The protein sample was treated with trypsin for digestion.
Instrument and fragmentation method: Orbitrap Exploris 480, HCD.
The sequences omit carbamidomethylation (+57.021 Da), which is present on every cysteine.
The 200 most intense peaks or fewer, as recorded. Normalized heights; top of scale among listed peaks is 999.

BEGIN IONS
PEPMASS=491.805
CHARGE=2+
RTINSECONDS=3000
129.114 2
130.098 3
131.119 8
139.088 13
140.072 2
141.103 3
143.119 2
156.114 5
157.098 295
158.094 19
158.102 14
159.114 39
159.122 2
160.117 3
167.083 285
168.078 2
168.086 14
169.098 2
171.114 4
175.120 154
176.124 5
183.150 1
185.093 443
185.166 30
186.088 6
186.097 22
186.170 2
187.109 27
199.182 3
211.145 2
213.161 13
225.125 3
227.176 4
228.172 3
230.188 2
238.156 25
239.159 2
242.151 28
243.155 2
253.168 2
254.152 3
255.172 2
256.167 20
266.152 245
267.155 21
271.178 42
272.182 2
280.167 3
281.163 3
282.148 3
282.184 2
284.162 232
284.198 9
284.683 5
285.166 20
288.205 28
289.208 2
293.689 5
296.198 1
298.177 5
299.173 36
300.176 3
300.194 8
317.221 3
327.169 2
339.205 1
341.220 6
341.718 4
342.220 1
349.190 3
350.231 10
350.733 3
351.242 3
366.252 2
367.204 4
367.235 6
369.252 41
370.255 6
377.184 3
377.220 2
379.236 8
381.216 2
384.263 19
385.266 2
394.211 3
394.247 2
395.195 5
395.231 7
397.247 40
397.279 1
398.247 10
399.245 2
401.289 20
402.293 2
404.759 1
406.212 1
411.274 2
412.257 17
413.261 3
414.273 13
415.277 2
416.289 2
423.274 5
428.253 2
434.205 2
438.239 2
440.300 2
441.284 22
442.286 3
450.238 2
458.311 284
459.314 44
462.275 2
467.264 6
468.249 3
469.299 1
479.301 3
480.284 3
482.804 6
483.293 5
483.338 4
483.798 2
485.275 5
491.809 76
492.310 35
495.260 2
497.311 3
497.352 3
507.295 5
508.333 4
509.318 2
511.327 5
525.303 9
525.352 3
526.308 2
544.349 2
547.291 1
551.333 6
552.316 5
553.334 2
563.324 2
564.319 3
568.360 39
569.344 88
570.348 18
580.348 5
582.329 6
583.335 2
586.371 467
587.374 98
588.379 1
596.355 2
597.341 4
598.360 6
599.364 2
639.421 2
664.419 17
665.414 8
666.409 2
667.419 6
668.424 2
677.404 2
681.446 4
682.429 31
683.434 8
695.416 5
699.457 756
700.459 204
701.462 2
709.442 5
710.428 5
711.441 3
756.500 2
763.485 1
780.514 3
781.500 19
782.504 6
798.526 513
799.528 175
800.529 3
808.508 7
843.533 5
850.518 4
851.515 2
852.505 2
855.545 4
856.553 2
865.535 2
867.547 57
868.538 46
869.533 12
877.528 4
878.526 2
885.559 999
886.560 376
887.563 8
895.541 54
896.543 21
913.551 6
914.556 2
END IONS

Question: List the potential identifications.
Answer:
* PSVLQGLLR, 99%

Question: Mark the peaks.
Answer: 129.114 [imm(R)]; 143.119 [internal GL-28]; 157.098 [a2]; 158.094 [y1-17]; 158.102 [a2+i]; 159.114 [internal SV-28]; 160.117 [internal SV-28+i]; 167.083 [b2-18]; 168.086 [b2-18+i]; 169.098 [internal SV-18]; 171.114 [internal GL]; 175.120 [y1]; 176.124 [y1+i]; 185.093 [b2]; 185.166 [internal VL-28]; 186.088 [internal QG]; 186.097 [b2+i]; 186.170 [internal VL-28+i]; 187.109 [internal SV]; 199.182 [internal LL-28]; 213.161 [internal VL]; 227.176 [internal LL]; 242.151 [internal LQ]; 243.155 [internal LQ+i]; 256.167 [a3]; 266.152 [b3-18]; 267.155 [b3-18+i]; 271.178 [y2-17]; 272.182 [y2-17+i]; 282.184 [internal SVL-18]; 284.162 [b3]; 284.198 [internal GLL]; 285.166 [b3+i]; 288.205 [y2]; 289.208 [y2+i]; 293.689 [y5^2]; 299.173 [internal LQG]; 300.176 [internal LQG+i]; 300.194 [internal SVL]; 341.220 [internal VLQ]; 342.220 [internal VLQ+i]; 350.231 [y6^2]; 350.733 [y6^2+i]; 369.252 [a4]; 370.255 [a4+i]; 379.236 [b4-18]; 384.263 [y3-17]; 385.266 [y3-17+i]; 397.247 [b4]; 398.247 [b4+i]; 401.289 [y3]; 402.293 [y3+i]; 412.257 [internal LQGL]; 413.261 [internal LQGL+i]; 428.253 [internal SVLQ]; 440.300 [y4-18]; 441.284 [y4-17]; 442.286 [y4-17+i]; 458.311 [y4]; 459.314 [y4+i]; 482.804 [precursor-18^2]; 483.293 [precursor-17^2]; 483.798 [precursor-17^2+i]; 491.809 [precursor^2]; 492.310 [precursor^2+i]; 497.311 [a5]; 507.295 [b5-18]; 525.303 [b5]; 526.308 [b5+i]; 564.319 [b6-18]; 569.344 [y5-17]; 570.348 [y5-17+i]; 582.329 [b6]; 583.335 [b6+i]; 586.371 [y5]; 587.374 [y5+i]; 588.379 [y5+2i]; 667.419 [a7]; 668.424 [a7+i]; 677.404 [b7-18]; 682.429 [y6-17]; 683.434 [y6-17+i]; 695.416 [b7]; 699.457 [y6]; 700.459 [y6+i]; 701.462 [y6+2i]; 781.500 [y7-17]; 782.504 [y7-17+i]; 798.526 [y7]; 799.528 [y7+i]; 800.529 [y7+2i]; 867.547 [y8-18]; 868.538 [y8-17]; 885.559 [y8]; 886.560 [y8+i]; 887.563 [y8+2i]